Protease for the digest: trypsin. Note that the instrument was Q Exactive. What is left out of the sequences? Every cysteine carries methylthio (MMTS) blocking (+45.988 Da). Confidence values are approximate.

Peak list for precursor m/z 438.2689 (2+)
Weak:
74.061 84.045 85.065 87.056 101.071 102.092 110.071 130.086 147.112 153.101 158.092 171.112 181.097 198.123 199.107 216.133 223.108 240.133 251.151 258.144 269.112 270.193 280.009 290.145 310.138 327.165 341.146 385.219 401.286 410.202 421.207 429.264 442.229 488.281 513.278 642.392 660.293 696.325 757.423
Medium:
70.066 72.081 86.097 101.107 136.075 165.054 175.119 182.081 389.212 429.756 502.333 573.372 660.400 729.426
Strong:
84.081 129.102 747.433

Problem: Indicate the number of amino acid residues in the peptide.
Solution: It has 8 residues.

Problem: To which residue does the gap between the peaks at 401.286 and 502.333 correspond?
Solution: Gap: 101.047 | Match: threonine (T) | Residue mass: 101.048

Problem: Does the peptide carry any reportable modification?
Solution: Negative.

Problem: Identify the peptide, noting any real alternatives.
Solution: KSSATLLR 99%

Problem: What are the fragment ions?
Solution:
ion	m/z
immonium T	74.061
immonium K-NH3	84.081
immonium L/I	86.097
a(1)	101.107
y(1)-NH3	158.092
y(1)	175.119
b(2)-H2O	198.123
b(2)-NH3	199.107
b(2)	216.133
y(2)-H2O	270.193
y(3)	401.286
p-H2O(2+)	429.264
p-NH3(2+)	429.756
y(4)	502.333
y(5)	573.372
y(6)-H2O	642.392
y(6)	660.400
y(7)-H2O	729.426
y(7)	747.433

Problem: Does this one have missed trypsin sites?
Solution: Missed after K1; count 1.

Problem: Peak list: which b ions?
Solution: b2.

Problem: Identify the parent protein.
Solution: Peptidyl-tRNA hydrolase 2 (PTH2, P34222), residues 39 to 46.

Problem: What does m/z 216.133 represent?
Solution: The peak at m/z 216.133 is the ion b(2), which here means the first 2 residues (KS), charge 1+.